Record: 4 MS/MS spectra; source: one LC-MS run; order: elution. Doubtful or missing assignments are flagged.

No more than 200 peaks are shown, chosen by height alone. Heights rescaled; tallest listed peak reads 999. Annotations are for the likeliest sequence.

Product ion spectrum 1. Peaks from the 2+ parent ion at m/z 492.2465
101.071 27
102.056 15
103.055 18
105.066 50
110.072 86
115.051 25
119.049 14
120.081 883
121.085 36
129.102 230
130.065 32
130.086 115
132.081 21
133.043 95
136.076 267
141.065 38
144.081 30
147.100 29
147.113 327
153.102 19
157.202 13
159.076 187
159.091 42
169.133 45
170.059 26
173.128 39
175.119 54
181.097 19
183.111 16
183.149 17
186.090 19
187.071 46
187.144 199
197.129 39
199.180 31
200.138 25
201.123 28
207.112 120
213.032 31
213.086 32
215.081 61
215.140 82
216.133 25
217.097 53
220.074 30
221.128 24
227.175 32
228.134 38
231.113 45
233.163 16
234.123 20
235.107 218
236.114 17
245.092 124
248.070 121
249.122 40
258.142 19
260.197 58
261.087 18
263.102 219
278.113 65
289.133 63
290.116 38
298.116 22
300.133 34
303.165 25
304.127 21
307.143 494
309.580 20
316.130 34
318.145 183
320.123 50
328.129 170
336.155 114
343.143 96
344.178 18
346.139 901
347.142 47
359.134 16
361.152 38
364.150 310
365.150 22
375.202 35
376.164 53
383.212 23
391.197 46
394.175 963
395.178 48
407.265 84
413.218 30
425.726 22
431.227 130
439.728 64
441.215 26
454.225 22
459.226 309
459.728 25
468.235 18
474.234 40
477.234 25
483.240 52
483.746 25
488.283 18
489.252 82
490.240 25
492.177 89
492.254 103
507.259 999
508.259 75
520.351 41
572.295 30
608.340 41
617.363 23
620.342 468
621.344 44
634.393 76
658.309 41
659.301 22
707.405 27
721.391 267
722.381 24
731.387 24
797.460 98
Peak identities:
m/z 147.11: y1 +K
m/z 307.14: y2 +C[Carbamidomethyl]
m/z 394.18: y3 +S
m/z 507.26: y4 +I
m/z 620.34: y5 +L
m/z 721.39: y6 +T
m/z 263.10: b2 +[Formyl]-SF
m/z 364.15: b3 +T
m/z 477.23: b4 +L
m/z 129.10: y1-H2O
m/z 130.09: y1-NH3
m/z 289.13: y2-H2O
m/z 290.12: y2-NH3
m/z 376.16: y3-H2O
m/z 489.25: y4-H2O
m/z 425.73: y7-H2O++
m/z 245.09: b2-H2O
m/z 346.14: b3-H2O
m/z 459.23: b4-H2O
m/z 235.11: a2
m/z 336.16: a3
m/z 483.24: parent-H2O++
m/z 173.13: IS-CO internal
m/z 183.11: IS-H2O internal
m/z 187.14: TL-CO internal
m/z 197.13: TL-H2O internal
m/z 199.18: LI-CO internal
m/z 201.12: IS internal
m/z 215.14: TL internal
m/z 220.07: SC[Carbamidomethyl]-CO internal
m/z 221.13: FT-CO internal
m/z 227.18: LI internal
m/z 231.11: FT-H2O internal
m/z 248.07: SC[Carbamidomethyl] internal
m/z 249.12: FT internal
m/z 343.14: ISC[Carbamidomethyl]-H2O internal
m/z 361.15: ISC[Carbamidomethyl] internal
m/z 474.23: LISC[Carbamidomethyl] internal
m/z 120.08: immonium F
m/z 133.04: immonium C(cam)
m/z 121.09: immonium F 13C
m/z 347.14: b3-H2O 13C
m/z 365.15: b3 13C
m/z 395.18: y3 13C
m/z 483.75: parent-H2O++ 13C
m/z 508.26: y4 13C
m/z 621.34: y5 13C
Best candidate: [Formyl]-SFTLISC[Carbamidomethyl]K
Posterior probability: 90%
Other candidates: nothing close
Elemental formula: C43H70N10O14S | Order not fixed by the main ion series: S1-F2

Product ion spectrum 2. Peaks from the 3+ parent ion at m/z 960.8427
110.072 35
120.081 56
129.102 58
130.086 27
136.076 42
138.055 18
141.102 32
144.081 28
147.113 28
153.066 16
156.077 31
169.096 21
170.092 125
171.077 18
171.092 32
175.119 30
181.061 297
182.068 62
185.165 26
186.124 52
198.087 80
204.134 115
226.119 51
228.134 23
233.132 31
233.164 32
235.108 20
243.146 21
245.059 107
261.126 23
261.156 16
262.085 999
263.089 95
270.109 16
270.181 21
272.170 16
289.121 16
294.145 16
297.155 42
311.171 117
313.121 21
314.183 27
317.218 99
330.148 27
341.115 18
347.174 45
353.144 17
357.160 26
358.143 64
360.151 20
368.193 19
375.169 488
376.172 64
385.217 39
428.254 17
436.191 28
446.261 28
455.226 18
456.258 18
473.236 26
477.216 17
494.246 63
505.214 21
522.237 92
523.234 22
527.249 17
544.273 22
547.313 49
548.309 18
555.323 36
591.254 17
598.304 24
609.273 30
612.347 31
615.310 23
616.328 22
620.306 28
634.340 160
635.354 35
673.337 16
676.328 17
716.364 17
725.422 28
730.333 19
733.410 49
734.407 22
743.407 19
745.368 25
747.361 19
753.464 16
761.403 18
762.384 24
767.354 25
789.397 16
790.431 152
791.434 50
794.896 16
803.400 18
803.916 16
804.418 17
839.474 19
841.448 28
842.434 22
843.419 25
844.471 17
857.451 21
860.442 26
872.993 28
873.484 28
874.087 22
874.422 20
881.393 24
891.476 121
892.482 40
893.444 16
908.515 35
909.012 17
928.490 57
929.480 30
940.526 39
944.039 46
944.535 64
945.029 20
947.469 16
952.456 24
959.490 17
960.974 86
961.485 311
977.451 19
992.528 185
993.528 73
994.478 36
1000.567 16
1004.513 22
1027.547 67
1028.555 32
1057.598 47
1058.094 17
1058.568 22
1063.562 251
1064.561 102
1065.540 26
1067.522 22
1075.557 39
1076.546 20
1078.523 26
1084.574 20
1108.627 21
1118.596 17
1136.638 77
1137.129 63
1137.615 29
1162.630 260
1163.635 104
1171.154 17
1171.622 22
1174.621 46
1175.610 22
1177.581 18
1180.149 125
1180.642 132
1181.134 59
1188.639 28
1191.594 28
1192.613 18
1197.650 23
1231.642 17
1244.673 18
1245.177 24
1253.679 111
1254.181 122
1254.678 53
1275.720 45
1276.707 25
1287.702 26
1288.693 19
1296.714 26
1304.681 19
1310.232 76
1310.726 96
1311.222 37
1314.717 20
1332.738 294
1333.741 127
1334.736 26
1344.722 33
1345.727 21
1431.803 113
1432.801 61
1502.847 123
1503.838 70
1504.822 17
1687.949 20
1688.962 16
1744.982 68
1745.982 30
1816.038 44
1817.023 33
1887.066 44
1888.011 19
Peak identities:
m/z 147.11: y1 +K
m/z 204.13: y2 +G
m/z 317.22: y3 +I
m/z 446.26: y4 +E
m/z 547.31: y5 +T
m/z 634.34: y6 +S
m/z 733.41: y7 +V
m/z 790.43: y8 +G
m/z 891.48: y9 +T
m/z 992.53: y10 +T
m/z 1063.56: y11 +A
m/z 1162.63: y12 +V
m/z 1275.72: y13 +I
m/z 1332.74: y14 +G
m/z 1431.80: y15 +V
m/z 1502.85: y16 +A
m/z 1687.95: y17 +K[Carbamidomethyl]
m/z 844.47: y17++
m/z 1744.98: y18 +G
m/z 872.99: y18++
m/z 1816.04: y19 +A
m/z 908.52: y19++
m/z 1887.07: y20 +A
m/z 944.04: y20++
m/z 1000.57: y21++ +I
m/z 1057.60: y22++ +N
m/z 1136.64: y24++ +GT
m/z 1180.15: y25++ +S
m/z 1253.68: y26++ +F
m/z 1310.23: y27++ +L
m/z 262.09: b2 +NM[Oxidation]
m/z 375.17: b3 +L
m/z 522.24: b4 +F
m/z 609.27: b5 +S
m/z 767.35: b7 +GT
m/z 881.39: b8 +N
m/z 994.48: b9 +I
m/z 803.40: b16++
m/z 129.10: y1-H2O
m/z 130.09: y1-NH3
m/z 186.12: y2-H2O
m/z 428.25: y4-H2O
m/z 616.33: y6-H2O
m/z 873.48: y9-H2O
m/z 1314.72: y14-H2O
m/z 743.41: y16-NH3++
m/z 1171.15: y25-H2O++
m/z 1171.62: y25-NH3++
m/z 1244.67: y26-H2O++
m/z 198.09: b2-CH4SO
m/z 245.06: b2-NH3
m/z 311.17: b3-CH4SO
m/z 357.16: b3-H2O
m/z 358.14: b3-NH3
m/z 505.21: b4-NH3
m/z 591.25: b5-H2O
m/z 977.45: b9-NH3
m/z 716.36: b14-H2O++
m/z 794.90: b16-NH3++
m/z 1065.54: b22-H2O++
m/z 347.17: a3
m/z 494.25: a4
m/z 228.13: NI internal
m/z 233.13: M[Oxidation]L-CO internal
m/z 235.11: FS internal
m/z 243.15: GK[Carbamidomethyl] internal
m/z 261.13: M[Oxidation]L internal
m/z 270.18: VGI internal
m/z 314.18: AGK[Carbamidomethyl] internal
m/z 360.15: SGTN internal
m/z 385.22: AAGK[Carbamidomethyl] internal
m/z 120.08: immonium F
m/z 263.09: b2 13C
m/z 376.17: b3 13C
m/z 791.43: y8 13C
m/z 892.48: y9 13C
m/z 909.01: y19++ 13C
m/z 944.54: y20++ 13C
m/z 945.03: y20++ 13C2
m/z 993.53: y10 13C
m/z 1058.09: y22++ 13C
m/z 1064.56: y11 13C
m/z 1163.64: y12 13C
m/z 1180.64: y25++ 13C
m/z 1181.13: y25++ 13C2
m/z 1245.18: y26-H2O++ 13C
m/z 1254.18: y26++ 13C
m/z 1254.68: y26++ 13C2
m/z 1310.73: y27++ 13C
m/z 1311.22: y27++ 13C2
m/z 1333.74: y14 13C
m/z 1334.74: y14 13C2
m/z 1432.80: y15 13C
m/z 1688.96: y17 13C
m/z 1745.98: y18 13C
Best candidate: NM[Oxidation]LFSGTNIAAGK[Carbamidomethyl]AVGIVATTGVSTEIGK
Posterior probability: 75%
Other candidates: nothing close

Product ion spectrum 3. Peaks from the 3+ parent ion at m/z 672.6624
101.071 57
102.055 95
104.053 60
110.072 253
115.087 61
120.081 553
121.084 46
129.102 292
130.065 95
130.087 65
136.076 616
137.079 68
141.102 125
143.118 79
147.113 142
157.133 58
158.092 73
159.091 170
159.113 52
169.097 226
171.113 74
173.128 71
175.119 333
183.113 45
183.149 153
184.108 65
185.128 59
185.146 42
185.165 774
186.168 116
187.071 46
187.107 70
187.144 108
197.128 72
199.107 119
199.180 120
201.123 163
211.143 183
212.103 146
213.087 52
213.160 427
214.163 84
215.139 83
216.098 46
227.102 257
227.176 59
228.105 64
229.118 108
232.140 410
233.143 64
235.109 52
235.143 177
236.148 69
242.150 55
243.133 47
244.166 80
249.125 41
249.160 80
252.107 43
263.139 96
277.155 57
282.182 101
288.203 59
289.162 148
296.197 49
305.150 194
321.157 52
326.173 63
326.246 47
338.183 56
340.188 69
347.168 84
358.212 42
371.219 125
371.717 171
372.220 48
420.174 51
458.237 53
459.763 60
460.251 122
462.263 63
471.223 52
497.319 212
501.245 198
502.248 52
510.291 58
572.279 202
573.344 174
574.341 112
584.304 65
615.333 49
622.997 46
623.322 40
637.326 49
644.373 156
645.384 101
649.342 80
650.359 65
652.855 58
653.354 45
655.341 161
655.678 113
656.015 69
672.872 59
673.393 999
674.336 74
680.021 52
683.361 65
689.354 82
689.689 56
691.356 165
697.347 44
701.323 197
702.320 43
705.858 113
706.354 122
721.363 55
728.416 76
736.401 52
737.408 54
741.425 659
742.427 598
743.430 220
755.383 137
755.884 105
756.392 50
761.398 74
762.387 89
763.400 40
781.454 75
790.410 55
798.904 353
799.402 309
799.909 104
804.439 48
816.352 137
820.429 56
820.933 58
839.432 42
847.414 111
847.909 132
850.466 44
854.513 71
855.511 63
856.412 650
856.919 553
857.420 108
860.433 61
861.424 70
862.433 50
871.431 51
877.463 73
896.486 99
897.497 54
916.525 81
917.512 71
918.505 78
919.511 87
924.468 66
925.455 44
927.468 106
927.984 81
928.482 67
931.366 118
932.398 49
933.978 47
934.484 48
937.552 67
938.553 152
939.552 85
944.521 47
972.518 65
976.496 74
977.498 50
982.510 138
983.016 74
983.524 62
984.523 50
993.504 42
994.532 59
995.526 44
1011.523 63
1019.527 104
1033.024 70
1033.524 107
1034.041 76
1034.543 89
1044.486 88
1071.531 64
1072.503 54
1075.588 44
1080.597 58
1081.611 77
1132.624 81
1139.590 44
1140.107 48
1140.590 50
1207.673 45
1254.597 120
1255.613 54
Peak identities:
m/z 175.12: y1 +R
m/z 338.18: y2 +Y
m/z 501.25: y3 +Y
m/z 572.28: y4 +A
m/z 701.32: y5 +E
m/z 816.35: y6 +D
m/z 931.37: y7 +D
m/z 1254.60: y10 +PLL
m/z 705.86: y11++ +R
m/z 755.38: y12++ +V
m/z 798.90: y13++ +S
m/z 856.41: y14++ +D
m/z 305.15: b2 +[Formyl]-YL
m/z 420.17: b3 +D
m/z 762.39: b6 +SVR
m/z 972.52: b8 +PL
m/z 158.09: y1-NH3
m/z 321.16: y2-NH3
m/z 697.35: y11-NH3++
m/z 847.41: y14-H2O++
m/z 847.91: y14-NH3++
m/z 277.16: a2
m/z 944.52: a8
m/z 458.24: DSVR internal
m/z 102.06: immonium E
m/z 136.08: immonium Y
m/z 137.08: immonium Y 13C
m/z 502.25: y3 13C
m/z 702.32: y5 13C
m/z 706.35: y11++ 13C
m/z 755.88: y12++ 13C
m/z 756.39: y12++ 13C2
m/z 799.40: y13++ 13C
m/z 799.91: y13++ 13C2
m/z 856.92: y14++ 13C
m/z 857.42: y14++ 13C2
Best candidate: [Formyl]-YLDSVRPLLDDEAYYR
Posterior probability: 85%
Other candidates: nothing close
Elemental formula: C91H134N22O30 | Order not fixed by the main ion series: Y1-L2, P7-L8

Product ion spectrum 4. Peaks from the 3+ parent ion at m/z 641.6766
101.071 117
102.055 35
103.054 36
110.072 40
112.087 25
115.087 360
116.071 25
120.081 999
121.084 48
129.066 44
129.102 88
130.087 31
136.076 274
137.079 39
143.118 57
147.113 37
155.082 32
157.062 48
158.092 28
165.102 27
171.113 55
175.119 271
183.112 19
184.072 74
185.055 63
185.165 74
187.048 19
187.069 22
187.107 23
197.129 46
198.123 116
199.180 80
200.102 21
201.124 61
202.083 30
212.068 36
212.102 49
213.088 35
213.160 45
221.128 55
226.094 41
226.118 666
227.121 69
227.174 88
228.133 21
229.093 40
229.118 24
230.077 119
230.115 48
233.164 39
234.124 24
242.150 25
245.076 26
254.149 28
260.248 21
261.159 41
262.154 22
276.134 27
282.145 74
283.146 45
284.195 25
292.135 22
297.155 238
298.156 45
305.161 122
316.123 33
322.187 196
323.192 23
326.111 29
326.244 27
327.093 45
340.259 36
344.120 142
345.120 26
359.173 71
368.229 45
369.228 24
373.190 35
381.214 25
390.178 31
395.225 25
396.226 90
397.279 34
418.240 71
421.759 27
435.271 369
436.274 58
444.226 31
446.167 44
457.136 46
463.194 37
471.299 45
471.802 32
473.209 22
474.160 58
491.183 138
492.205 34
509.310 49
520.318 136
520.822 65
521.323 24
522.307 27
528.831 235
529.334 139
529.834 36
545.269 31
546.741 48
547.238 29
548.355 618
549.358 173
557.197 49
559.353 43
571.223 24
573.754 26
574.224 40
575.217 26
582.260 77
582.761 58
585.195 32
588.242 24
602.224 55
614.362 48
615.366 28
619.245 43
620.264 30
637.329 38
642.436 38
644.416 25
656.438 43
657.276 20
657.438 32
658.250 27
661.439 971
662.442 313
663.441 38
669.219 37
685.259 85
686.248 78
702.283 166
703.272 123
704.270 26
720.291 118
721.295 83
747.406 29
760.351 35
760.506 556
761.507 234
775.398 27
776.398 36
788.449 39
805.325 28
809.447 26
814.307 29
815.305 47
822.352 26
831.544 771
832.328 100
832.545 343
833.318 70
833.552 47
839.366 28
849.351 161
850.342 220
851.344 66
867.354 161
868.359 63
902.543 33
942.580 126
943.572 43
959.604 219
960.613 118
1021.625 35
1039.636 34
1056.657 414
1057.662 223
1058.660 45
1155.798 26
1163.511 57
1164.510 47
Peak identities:
m/z 175.12: y1 +R
m/z 322.19: y2 +F
m/z 435.27: y3 +L
m/z 548.36: y4 +L
m/z 661.44: y5 +L
m/z 760.51: y6 +V
m/z 831.54: y7 +A
m/z 959.60: y8 +Q
m/z 1056.66: y9 +P
m/z 528.83: y9++
m/z 230.08: b2 +NN[Deamidated]
m/z 344.12: b3 +N
m/z 491.18: b4 +F
m/z 619.25: b5 +Q
m/z 720.29: b6 +T
m/z 867.35: b7 +F
m/z 1163.51: b10 +PQA
m/z 158.09: y1-NH3
m/z 305.16: y2-NH3
m/z 418.24: y3-NH3
m/z 644.42: y5-NH3
m/z 942.58: y8-NH3
m/z 1039.64: y9-NH3
m/z 520.32: y9-NH3++
m/z 212.07: b2-H2O
m/z 326.11: b3-H2O
m/z 327.09: b3-NH3
m/z 474.16: b4-NH3
m/z 602.22: b5-NH3
m/z 702.28: b6-H2O
m/z 703.27: b6-NH3
m/z 849.35: b7-H2O
m/z 850.34: b7-NH3
m/z 202.08: a2
m/z 316.12: a3
m/z 463.19: a4
m/z 839.37: a7
m/z 143.12: AV-CO internal
m/z 171.11: AV internal
m/z 185.17: VL-CO internal
m/z 198.12: PQ-CO internal
m/z 199.18: LL-CO internal
m/z 200.10: QA internal
m/z 212.10: QT-H2O internal
m/z 213.16: VL internal
m/z 226.12: PQ internal
m/z 227.17: LL internal
m/z 230.12: QT internal
m/z 233.16: LF-CO internal
m/z 261.16: LF internal
m/z 276.13: FQ internal
m/z 284.20: AVL internal
m/z 297.16: PQA internal
m/z 326.24: VLL internal
m/z 340.26: LLL internal
m/z 390.18: NFQ internal
m/z 396.23: PQAV internal
m/z 397.28: AVLL internal
m/z 444.23: FPQA internal
m/z 509.31: PQAVL internal
m/z 101.07: immonium Q
m/z 112.09: immonium R-NH3
m/z 120.08: immonium F
m/z 121.08: immonium F 13C
m/z 227.12: PQ internal 13C
m/z 298.16: PQA internal 13C
m/z 323.19: y2 13C
m/z 345.12: b3 13C
m/z 436.27: y3 13C
m/z 520.82: y9-NH3++ 13C
m/z 521.32: y9-NH3++ 13C2
m/z 529.33: y9++ 13C
m/z 529.83: y9++ 13C2
m/z 549.36: y4 13C
m/z 662.44: y5 13C
m/z 663.44: y5 13C2
m/z 704.27: b6-NH3 13C
m/z 721.30: b6 13C
m/z 761.51: y6 13C
m/z 832.55: y7 13C
m/z 833.55: y7 13C2
m/z 851.34: b7-NH3 13C
m/z 868.36: b7 13C
m/z 960.61: y8 13C
m/z 1057.66: y9 13C
m/z 1058.66: y9 13C2
m/z 1164.51: b10 13C
Best candidate: NN[Deamidated]NFQTFPQAVLLLFR
Posterior probability: 50%
Other candidates: NNN[Deamidated]FQTFPQAVLLLFR (25%); N[Deamidated]NNFQTFPQAVLLLFR (20%)

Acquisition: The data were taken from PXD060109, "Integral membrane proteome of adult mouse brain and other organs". Origin (species): Mus musculus. Proteolysis: trypsin.